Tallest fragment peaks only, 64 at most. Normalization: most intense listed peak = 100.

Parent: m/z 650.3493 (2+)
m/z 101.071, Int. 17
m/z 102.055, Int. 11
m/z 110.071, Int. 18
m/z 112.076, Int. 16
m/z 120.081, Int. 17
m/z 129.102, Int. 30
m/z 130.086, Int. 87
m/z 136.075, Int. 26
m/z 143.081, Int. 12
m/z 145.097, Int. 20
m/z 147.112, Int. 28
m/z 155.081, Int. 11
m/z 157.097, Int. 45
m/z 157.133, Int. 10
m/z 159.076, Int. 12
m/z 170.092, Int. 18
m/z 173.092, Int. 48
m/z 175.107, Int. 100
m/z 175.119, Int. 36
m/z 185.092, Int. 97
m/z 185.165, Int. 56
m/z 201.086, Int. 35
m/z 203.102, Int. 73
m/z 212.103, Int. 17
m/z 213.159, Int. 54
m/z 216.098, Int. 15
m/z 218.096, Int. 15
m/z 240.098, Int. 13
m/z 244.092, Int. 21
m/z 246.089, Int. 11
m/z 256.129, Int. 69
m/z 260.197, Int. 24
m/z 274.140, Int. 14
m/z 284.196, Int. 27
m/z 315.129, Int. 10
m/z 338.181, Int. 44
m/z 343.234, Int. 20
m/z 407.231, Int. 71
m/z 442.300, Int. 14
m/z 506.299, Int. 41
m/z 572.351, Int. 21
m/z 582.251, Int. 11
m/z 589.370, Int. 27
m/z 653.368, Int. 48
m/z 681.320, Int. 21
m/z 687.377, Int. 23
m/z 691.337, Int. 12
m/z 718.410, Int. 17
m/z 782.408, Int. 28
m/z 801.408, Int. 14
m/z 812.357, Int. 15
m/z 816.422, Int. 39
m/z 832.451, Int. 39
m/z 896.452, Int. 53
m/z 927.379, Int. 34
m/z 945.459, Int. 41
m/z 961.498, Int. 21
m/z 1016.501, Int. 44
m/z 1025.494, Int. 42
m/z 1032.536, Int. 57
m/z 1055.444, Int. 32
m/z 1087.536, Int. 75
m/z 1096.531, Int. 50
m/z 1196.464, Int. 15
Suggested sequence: VLAAEEDAAALAR
Estimated confidence: 0.99
Modified residues: none
Molecular formula: C55H94N16O20
Monoisotopic mass: 1298.6830 Da
Precursor mass error: +0.8 ppm
Intensity explained: 21%
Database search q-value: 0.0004
Protein match: Deoxyguanosinetriphosphate triphosphohydrolase-like protein (dgt, P9WNY7)
Fragment assignments: 175.119 (y1), 572.351 (y6), 687.377 (y7), 816.422 (y8), 945.459 (y9), 1016.501 (y10), 1087.536 (y11), 213.159 (b2), 284.196 (b3), 185.165 (a2), 102.055 (immonium E)
Probable second peptide in the scan: TTAENEFVM[Oxidation]LK [z=2] - 147.112 (y1), 203.102 (b2), 260.197 (y2), 274.140 (b3), 407.231 (y3), 506.299 (y4), 653.368 (y5), 782.408 (y6), 896.452 (y7), 1025.494 (y8), 1096.531 (y9)

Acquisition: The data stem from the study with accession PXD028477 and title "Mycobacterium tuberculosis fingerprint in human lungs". Species listed for the study: Homo sapiens and Mycobacterium tuberculosis H37Rv. EBC lyophilised; 35 µg protein in 5% SDS, TCEP/chloroacetamide, S-Trap trypsin digestion; nanoLC C18 50 cm, 60 min gradient, Q Exactive HF-X DDA top12 HCD; Mascot search against human and M. tuberculosis H37Rv. Recorded for this sample: material: exhaled breath condensate; extract: total protein, trypsin digest. The proteins underwent trypsin digestion. Measurements were performed with Q Exactive HF-X as the instrument.